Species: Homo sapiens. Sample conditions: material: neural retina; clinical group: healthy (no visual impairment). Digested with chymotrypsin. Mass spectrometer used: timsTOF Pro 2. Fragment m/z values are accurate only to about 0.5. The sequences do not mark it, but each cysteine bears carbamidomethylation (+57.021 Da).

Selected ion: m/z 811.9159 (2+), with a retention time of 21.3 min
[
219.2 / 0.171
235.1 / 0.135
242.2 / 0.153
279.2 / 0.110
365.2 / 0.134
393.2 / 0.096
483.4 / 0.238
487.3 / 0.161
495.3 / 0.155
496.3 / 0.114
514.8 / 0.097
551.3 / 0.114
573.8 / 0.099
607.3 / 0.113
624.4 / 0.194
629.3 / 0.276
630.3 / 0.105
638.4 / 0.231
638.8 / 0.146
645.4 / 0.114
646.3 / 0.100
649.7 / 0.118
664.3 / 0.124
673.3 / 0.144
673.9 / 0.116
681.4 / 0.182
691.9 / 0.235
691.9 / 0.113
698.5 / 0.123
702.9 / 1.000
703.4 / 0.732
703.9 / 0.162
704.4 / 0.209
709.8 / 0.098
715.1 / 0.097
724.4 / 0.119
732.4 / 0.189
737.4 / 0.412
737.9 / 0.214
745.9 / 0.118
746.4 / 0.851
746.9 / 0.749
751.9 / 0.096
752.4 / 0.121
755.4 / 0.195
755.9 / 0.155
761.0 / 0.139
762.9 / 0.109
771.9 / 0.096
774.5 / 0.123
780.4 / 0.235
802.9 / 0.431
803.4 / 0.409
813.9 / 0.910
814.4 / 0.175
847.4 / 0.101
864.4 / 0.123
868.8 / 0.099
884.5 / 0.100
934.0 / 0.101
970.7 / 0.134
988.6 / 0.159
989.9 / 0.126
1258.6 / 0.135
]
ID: IQKIKSGEEDFESL, probability 0.99
Molecular formula: C71H115N17O26
Monoisotopic mass: 1621.8199 Da
Mass error: -1.6 ppm
Bonds covered: 6 of 13
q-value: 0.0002
Source protein: Peptidyl-prolyl cis-trans isomerase NIMA-interacting 1 (PIN1, Q13526)
Species: Homo sapiens
Matched peaks: 219.2 [y2+] | 495.3 [y4+] | 242.2 [b2+] | 483.4 [b4+] | 698.5 [b6+] | 884.5 [b8+] | 702.9 [b12++] | 681.4 [b6-NH3+] | 1258.6 [b11-NH3+] | 737.4 [b7-H2O+ or b13-H2O++] | 746.4 [b13++ or y13-H2O++] | 755.4 [b7+ or y13++] | 802.9 [parent-H2O++]